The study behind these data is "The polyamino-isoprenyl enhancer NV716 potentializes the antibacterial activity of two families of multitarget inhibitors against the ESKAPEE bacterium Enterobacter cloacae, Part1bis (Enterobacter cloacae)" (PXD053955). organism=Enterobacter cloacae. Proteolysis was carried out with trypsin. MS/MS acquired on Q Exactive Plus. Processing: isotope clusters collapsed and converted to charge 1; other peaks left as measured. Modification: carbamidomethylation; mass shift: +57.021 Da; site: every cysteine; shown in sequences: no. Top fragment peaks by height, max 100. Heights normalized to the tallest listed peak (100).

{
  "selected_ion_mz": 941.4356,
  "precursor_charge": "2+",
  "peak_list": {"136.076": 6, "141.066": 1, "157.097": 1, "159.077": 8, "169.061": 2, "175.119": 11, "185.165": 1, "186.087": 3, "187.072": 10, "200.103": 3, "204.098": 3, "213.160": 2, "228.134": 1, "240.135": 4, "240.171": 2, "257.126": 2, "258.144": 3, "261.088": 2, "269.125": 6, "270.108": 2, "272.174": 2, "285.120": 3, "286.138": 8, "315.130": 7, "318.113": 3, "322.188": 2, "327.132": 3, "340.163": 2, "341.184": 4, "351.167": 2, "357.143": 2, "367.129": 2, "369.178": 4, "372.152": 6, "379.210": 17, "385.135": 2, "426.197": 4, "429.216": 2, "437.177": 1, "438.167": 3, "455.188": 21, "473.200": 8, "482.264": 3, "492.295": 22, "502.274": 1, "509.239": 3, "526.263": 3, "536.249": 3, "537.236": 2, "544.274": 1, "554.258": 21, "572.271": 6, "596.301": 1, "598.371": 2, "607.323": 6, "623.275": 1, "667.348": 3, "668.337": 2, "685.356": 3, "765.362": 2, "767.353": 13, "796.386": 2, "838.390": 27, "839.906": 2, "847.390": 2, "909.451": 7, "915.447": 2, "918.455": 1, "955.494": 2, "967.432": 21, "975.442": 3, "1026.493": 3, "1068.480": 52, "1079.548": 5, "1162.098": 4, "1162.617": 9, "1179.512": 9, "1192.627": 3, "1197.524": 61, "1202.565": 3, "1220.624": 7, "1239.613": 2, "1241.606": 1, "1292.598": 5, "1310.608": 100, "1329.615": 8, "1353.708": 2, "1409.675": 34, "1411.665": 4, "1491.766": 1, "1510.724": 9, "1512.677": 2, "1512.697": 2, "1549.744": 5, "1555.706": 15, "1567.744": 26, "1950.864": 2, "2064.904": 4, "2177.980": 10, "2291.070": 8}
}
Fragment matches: 175.119: y1, 322.188: y2, 379.210: y3, 492.295: y4, 607.323: y5, 767.353: y6, 838.390: y7, 967.432: y8, 1068.480: y9, 1197.524: y10, 1310.608: y11, 1409.675: y12, 1510.724: y13, 1567.744: y14, 187.072: b2, 315.130: b3, 372.152: b4, 473.200: b5, 572.271: b6, 685.356: b7, 915.447: b9, 1179.512: y10-H2O, 1292.598: y11-H2O, 1549.744: y14-H2O, 169.061: b2-H2O, 455.188: b5-H2O, 554.258: b6-H2O, 667.348: b7-H2O, 796.386: b8-H2O, 159.077: a2, 544.274: a6, 185.165: VL-CO internal, 186.087: QG internal, 200.103: AQ internal, 213.160: VL internal, 240.135: GTV-H2O internal, 257.126: AQG internal, 258.144: GTV internal, 286.138: DIG internal
Best candidate: DAQGTVLETEACDIGFR
Confidence in the match: 99%
Lower-ranked matches: n/a
Chemical formula: C78H124N22O30S
Intensity explained: 73%
Backbone bonds with an ion: 15 of 16
Protein match: Beta-galactosidase (lacZ, A0A7H8UJY5)
Location: 319-335
Organism: Enterobacter cloacae
Measured neutral mass: 1880.857 Da
Stretches of unproven order: D1-A2